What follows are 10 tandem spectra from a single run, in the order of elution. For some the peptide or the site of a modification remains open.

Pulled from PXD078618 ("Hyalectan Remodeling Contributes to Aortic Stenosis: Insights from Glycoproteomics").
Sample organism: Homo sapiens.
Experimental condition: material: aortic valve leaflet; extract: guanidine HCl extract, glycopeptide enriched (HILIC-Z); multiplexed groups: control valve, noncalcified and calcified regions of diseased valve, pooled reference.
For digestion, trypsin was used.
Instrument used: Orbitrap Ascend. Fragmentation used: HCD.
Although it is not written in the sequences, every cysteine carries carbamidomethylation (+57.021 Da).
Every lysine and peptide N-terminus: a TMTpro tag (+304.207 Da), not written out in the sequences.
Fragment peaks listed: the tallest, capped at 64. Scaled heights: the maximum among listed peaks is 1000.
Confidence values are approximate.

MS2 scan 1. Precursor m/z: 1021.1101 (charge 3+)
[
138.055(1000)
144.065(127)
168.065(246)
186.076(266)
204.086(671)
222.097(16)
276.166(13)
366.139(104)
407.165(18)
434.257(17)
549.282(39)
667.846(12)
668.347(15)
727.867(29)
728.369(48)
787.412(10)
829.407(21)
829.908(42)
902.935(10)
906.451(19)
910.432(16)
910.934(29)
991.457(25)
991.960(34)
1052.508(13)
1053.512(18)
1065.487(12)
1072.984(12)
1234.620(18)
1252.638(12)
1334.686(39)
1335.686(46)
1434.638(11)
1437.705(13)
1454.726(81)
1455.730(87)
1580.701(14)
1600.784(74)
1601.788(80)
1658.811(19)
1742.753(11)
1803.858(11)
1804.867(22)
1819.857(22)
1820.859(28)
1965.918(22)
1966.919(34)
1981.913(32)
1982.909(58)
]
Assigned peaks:
  276.17 y2 +TR
  434.26 b1 +E
  549.28 b2 +D
  138.06 oxonium HexNAc fragment
  144.07 oxonium HexNAc fragment
  168.07 oxonium HexNAc-2H2O
  186.08 oxonium HexNAc-H2O
  204.09 oxonium HexNAc
  366.14 oxonium HexHexNAc
  727.87 Y1^2
  829.41 Y2^2
  910.43 Y3^2
  991.46 Y4^2
  1454.73 Y1
  1600.78 Y1+Fuc
  1803.86 Y2+Fuc
  1819.86 Y3
  1981.91 Y4
  728.37 Y1^2 13C
  829.91 Y2^2 13C
  910.93 Y3^2 13C
  991.96 Y4^2 13C
  1455.73 Y1 13C
  1601.79 Y1+Fuc 13C
  1804.87 Y2+Fuc 13C
  1820.86 Y3 13C
  1982.91 Y4 13C
Assignment: EDALN[Glycan:HexNAc5Hex4Fuc1]ETR
Certainty: highly likely
Intensity explained: 89%
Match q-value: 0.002

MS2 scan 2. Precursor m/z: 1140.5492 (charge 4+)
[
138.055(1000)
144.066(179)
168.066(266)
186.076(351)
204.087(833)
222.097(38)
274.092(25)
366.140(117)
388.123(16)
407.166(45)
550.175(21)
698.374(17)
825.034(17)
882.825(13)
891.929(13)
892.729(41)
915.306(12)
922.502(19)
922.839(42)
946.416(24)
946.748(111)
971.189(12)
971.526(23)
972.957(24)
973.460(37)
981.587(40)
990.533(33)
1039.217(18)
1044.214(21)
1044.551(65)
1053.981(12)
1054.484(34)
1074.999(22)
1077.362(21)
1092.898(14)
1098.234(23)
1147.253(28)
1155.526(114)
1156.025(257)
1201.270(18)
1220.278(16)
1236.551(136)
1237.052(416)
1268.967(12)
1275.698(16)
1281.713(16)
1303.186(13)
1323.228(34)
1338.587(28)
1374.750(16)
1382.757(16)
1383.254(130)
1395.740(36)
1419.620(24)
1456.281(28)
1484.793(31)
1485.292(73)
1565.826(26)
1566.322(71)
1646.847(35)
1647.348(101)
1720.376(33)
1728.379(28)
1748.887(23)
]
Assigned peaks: no assignments
Assignment: no peptide assigned

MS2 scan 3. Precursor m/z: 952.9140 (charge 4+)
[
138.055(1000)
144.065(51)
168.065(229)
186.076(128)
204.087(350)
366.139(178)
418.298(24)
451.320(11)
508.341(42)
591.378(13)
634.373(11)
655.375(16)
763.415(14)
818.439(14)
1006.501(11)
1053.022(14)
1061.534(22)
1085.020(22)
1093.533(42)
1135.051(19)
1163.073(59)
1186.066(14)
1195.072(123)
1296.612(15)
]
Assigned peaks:
  451.32 y1 +K
  508.34 y2 +G
  655.38 y3 +M[Oxidation]
  818.44 y4 +Y
  418.30 b1 +I
  634.37 b3 +SE
  763.42 b4 +E
  1006.50 b6 +NE
  591.38 y3-CH4SO
  138.06 oxonium HexNAc fragment
  144.07 oxonium HexNAc fragment
  168.07 oxonium HexNAc-2H2O
  186.08 oxonium HexNAc-H2O
  204.09 oxonium HexNAc
  366.14 oxonium HexHexNAc
  1093.53 Y0^2
  1195.07 Y1^2
  1296.61 Y2^2
Assignment: ISEEN[Glycan:HexNAc4Hex5]ETTCYM[Oxidation]GK
Certainty: highly likely
Intensity explained: 94%
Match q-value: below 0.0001

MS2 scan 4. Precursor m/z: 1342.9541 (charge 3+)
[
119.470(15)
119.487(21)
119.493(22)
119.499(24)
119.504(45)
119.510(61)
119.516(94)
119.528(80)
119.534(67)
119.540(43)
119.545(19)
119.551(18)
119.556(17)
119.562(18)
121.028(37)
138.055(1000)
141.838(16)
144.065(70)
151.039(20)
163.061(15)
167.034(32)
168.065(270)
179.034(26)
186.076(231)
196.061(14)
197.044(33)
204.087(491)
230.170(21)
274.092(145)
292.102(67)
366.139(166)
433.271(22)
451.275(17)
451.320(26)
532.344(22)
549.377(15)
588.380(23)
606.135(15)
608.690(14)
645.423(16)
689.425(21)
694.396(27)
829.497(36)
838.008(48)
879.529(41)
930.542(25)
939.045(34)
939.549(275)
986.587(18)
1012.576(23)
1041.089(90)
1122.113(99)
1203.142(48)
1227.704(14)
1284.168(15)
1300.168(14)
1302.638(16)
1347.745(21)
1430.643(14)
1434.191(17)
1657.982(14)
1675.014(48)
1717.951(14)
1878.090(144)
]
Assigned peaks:
  451.32 y1 +K
  588.38 y2 +H
  689.43 y3 +T
  433.27 b1 +Q
  532.34 b2 +V
  645.42 b3 +I
  986.59 b6 +QNV
  1012.58 y6-H2O
  138.06 oxonium HexNAc fragment
  144.07 oxonium HexNAc fragment
  168.07 oxonium HexNAc-2H2O
  186.08 oxonium HexNAc-H2O
  204.09 oxonium HexNAc
  274.09 oxonium NeuAc-H2O
  292.10 oxonium NeuAc
  366.14 oxonium HexHexNAc
  694.40 Y2^3
  838.01 Y0^2
  939.55 Y1^2
  1041.09 Y2^2
  1122.11 Y3^2
  1203.14 Y4^2
  1284.17 Y5^2
  1675.01 Y0
  1878.09 Y1
Assignment: QVIQN[Glycan:HexNAc4Hex5Fuc1NeuAc2]VTHK as its M+1 isotope
Certainty: highly likely
Intensity explained: 76%
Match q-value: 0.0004

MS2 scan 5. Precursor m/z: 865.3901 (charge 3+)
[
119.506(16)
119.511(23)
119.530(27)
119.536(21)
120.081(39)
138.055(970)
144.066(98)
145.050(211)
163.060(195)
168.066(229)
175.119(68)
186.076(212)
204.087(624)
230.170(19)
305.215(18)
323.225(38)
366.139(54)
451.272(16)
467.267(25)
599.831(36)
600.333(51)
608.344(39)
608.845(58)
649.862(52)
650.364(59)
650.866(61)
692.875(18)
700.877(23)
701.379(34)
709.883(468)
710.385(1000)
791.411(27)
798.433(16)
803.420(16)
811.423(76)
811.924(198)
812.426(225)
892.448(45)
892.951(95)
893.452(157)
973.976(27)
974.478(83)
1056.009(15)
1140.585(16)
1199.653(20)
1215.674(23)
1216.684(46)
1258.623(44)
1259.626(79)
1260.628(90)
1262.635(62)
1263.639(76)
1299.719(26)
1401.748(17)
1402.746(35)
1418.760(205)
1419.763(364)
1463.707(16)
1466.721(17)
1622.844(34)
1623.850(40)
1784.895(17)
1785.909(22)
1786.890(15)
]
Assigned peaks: no assignments
Assignment: none found

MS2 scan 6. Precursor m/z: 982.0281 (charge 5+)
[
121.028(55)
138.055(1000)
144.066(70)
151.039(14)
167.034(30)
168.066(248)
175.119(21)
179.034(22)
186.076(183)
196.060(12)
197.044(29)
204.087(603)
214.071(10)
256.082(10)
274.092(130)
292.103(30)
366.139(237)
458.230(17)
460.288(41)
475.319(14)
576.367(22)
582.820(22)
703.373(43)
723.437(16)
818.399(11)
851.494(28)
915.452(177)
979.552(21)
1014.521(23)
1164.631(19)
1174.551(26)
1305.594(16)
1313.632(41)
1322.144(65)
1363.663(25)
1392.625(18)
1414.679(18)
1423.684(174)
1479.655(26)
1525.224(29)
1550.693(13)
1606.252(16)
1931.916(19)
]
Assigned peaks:
  175.12 y1 +R
  460.29 y4 +TAI
  703.37 y6 +QD
  818.40 y7 +D
  915.45 y8 +P
  458.23 y8^2
  1014.52 y9 +V
  1174.55 y10 +C
  1305.59 y11 +M
  1392.63 y12 +S
  1479.66 y13 +S
  1550.69 y14 +A
  475.32 b2 +GL
  576.37 b3 +T
  723.44 b4 +F
  851.49 b5 +Q
  979.55 b6 +Q
  1164.63 b8 +NA
  138.06 oxonium HexNAc fragment
  144.07 oxonium HexNAc fragment
  168.07 oxonium HexNAc-2H2O
  186.08 oxonium HexNAc-H2O
  204.09 oxonium HexNAc
  274.09 oxonium NeuAc-H2O
  292.10 oxonium NeuAc
  366.14 oxonium HexHexNAc
  1322.14 Y0^2
  1423.68 Y1^2
  1525.22 Y2^2
  1606.25 Y3^2
Assignment: GLTFQQNASSMCVPDQDTAIR plus an N-glycan near 2263 Da; its composition is open
Certainty: highly likely

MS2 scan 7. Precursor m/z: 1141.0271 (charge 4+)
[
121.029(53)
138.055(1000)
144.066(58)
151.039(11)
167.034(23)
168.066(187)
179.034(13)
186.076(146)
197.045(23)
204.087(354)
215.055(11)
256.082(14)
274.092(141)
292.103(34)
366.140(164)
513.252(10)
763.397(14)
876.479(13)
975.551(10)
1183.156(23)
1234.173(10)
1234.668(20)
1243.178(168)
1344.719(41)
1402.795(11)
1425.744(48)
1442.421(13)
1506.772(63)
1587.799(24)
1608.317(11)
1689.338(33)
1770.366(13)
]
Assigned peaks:
  513.25 y4
  763.40 y6 +HL
  876.48 y7 +L
  975.55 y8 +V
  1402.80 y12
  138.06 oxonium HexNAc fragment
  144.07 oxonium HexNAc fragment
  168.07 oxonium HexNAc-2H2O
  186.08 oxonium HexNAc-H2O
  204.09 oxonium HexNAc
  274.09 oxonium NeuAc-H2O
  292.10 oxonium NeuAc
  366.14 oxonium HexHexNAc
  1243.18 Y1^2
  1344.72 Y2^2
  1425.74 Y3^2
  1506.77 Y4^2
  1587.80 Y5^2
Assignment: NSFN[Glycan:HexNAc5Hex6NeuAc1]ISNLLVLHLSHNR
Certainty: highly likely
Intensity explained: 90%
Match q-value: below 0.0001

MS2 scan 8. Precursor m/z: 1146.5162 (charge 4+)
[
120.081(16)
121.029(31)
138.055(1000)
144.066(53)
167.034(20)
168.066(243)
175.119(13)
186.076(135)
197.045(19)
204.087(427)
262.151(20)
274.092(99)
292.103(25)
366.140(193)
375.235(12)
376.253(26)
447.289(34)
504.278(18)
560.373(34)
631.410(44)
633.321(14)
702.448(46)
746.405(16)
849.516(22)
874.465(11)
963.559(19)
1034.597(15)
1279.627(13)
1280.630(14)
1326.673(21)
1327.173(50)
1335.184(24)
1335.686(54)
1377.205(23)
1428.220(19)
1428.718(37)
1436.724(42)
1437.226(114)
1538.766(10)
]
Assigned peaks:
  175.12 y1 +R
  262.15 y2 +S
  375.24 y3 +I
  504.28 y4 +E
  633.32 y5 +E
  746.41 y6 +L
  874.47 y7 +Q
  1279.63 y11
  376.25 b1 +A
  447.29 b2 +A
  560.37 b3 +L
  631.41 b4 +A
  702.45 b5 +A
  849.52 b6 +F
  963.56 b7 +N
  1034.60 b8 +A
  138.06 oxonium HexNAc fragment
  144.07 oxonium HexNAc fragment
  168.07 oxonium HexNAc-2H2O
  186.08 oxonium HexNAc-H2O
  204.09 oxonium HexNAc
  274.09 oxonium NeuAc-H2O
  292.10 oxonium NeuAc
  366.14 oxonium HexHexNAc
  1335.18 Y0^2
  1436.72 Y1^2
  120.08 imm F
  1280.63 y11 13C
  1335.69 Y0^2 13C
  1437.23 Y1^2 13C
Assignment: AALAAFNAQNN[Glycan:HexNAc4Hex5NeuAc1]GSNFQLEEISR
Certainty: highly likely
Intensity explained: 92%
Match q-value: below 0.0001

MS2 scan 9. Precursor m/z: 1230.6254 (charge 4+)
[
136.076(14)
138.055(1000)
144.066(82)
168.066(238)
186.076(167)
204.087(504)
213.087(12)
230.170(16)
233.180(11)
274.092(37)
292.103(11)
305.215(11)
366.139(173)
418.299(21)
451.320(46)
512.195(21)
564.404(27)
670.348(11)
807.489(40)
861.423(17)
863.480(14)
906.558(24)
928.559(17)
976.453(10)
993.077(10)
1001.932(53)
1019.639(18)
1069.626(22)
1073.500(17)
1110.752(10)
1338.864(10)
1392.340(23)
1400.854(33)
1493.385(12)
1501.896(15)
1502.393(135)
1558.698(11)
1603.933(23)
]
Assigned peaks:
  451.32 y1 +K
  564.40 y2 +L
  807.49 y4 +NE
  906.56 y5 +V
  1019.64 y6 +L
  418.30 b1 +I
  1110.75 b4 +FLK
  1338.86 b6 +EV
  138.06 oxonium HexNAc fragment
  144.07 oxonium HexNAc fragment
  168.07 oxonium HexNAc-2H2O
  186.08 oxonium HexNAc-H2O
  204.09 oxonium HexNAc
  366.14 oxonium HexHexNAc
  512.20 oxonium HexHexNAcFuc
  1001.93 Y1^3
  1069.63 Y2^3
  1400.85 Y0^2
  1502.39 Y1^2
  1603.93 Y2^2
  305.22 cleaved tag
Assignment: IFLKEVNDTLLVNELK with an N-glycan of about 2118 Da, composition not settled, taking the precursor as the M+1 isotope peak
Certainty: highly likely

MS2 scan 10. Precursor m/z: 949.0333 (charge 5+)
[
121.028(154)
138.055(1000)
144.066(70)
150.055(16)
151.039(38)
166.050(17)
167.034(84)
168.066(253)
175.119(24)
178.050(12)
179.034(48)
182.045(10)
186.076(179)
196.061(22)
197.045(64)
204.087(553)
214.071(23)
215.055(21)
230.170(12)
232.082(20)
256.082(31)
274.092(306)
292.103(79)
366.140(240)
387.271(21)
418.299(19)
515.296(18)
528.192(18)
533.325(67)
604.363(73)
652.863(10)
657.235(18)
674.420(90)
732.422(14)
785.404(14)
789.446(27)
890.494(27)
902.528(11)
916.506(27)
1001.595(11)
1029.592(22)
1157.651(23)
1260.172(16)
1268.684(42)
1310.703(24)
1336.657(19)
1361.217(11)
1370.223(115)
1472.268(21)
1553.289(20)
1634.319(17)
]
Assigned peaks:
  175.12 y1 +R
  387.27 y3 +LV
  674.42 y6 +STV
  789.45 y7 +D
  890.49 y8 +T
  418.30 b1 +L
  533.33 b2 +D
  604.36 b3 +A
  916.51 b6 +PTN
  1029.59 b7 +L
  1157.65 b8 +Q
  1001.60 a7
  138.06 oxonium HexNAc fragment
  144.07 oxonium HexNAc fragment
  168.07 oxonium HexNAc-2H2O
  186.08 oxonium HexNAc-H2O
  204.09 oxonium HexNAc
  274.09 oxonium NeuAc-H2O
  292.10 oxonium NeuAc
  366.14 oxonium HexHexNAc
  528.19 oxonium Hex2HexNAc
  657.24 oxonium HexHexNAcNeuAc
  1268.68 Y0^2
  1370.22 Y1^2
Assignment: LDAPTNLQFVN[Glycan:HexNAc4Hex5NeuAc2]ETDSTVLVR
Certainty: highly likely
Intensity explained: 81%
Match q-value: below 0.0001